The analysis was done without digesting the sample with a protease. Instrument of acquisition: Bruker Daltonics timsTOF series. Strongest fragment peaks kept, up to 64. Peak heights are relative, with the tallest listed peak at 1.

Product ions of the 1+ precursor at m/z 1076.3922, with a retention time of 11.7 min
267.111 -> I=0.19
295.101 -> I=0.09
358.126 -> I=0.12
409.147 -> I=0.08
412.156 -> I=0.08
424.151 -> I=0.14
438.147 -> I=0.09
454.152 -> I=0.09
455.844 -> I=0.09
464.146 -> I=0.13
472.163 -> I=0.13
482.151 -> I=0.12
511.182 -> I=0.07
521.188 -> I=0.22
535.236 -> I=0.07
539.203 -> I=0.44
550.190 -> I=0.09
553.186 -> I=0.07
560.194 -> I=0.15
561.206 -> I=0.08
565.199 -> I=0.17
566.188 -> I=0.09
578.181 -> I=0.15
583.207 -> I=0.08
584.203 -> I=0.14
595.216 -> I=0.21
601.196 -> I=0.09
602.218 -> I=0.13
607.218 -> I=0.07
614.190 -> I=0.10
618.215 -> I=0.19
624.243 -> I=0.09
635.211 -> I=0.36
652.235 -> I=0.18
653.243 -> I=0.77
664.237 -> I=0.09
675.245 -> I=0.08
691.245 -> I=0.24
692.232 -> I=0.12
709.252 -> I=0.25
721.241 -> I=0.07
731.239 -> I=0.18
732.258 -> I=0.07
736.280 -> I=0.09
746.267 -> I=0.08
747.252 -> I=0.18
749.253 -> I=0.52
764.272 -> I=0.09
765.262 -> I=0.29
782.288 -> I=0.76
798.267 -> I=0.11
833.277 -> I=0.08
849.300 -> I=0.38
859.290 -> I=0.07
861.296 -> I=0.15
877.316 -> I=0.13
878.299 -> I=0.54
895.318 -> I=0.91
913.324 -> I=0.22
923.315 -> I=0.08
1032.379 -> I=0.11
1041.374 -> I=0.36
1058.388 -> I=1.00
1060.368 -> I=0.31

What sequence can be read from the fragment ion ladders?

At charge 1+, a precursor m/z of 1076.3922 gives a neutral mass of 1075.385 Da.

The y-ion series, read from the C-terminus, with a start of 19.018 (water plus a proton):
y(n) 539.203: +520.185 = a gap (residues unknown)
y(n) 653.243: +114.040 = N
y(n) 782.288: +129.045 = E
y(n) 913.324: +131.036 = M
Remaining mass between the last y ion and MH+: 163.07 = Y

b ions: N-terminus first, starting mass one proton (1.007):
b2 295.101: +294.094 = maybe F + M(+15.99), or M + Y; order not shown
b3 424.151: +129.050 = E
b5 595.216: +171.065 = maybe G + N; order not shown
b6 652.235: +57.019 = G
b7 709.252: +57.017 = G
b(n) 895.318: +186.066 = maybe W, or A + D, or E + G; order not shown
Last b -> MH+ - H2O (whole peptide): 163.06 = Y

Joining the ladders at b 595.216 and y 539.203: 57.02 = G

Result: YMENGGG<186.066>Y, incomplete where a mass is shown.

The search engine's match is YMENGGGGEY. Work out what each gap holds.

GE accounts for the 186.066 gap (calc. 186.064).
Calculated mass 1075.392 Da; observed 1075.385 Da.

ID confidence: almost certain, 99%
Fragment matches: 267.111 a2, 295.101 b2, 358.126 int ENGG, 424.151 b3, 521.188 y6-H2O, 539.203 y6, 578.181 b5-NH3, 595.216 b5, 624.243 a6, 635.211 b6-NH3, 652.235 b6, 653.243 y7, 691.245 b7-H2O, 692.232 b7-NH3, 709.252 b7, 749.253 b8-NH3, 764.272 y8-H2O, 765.262 y8-NH3, 782.288 y8, 877.316 b9-H2O, 878.299 b9-NH3, 895.318 b9, 913.324 y9, 1058.388 parent-H2O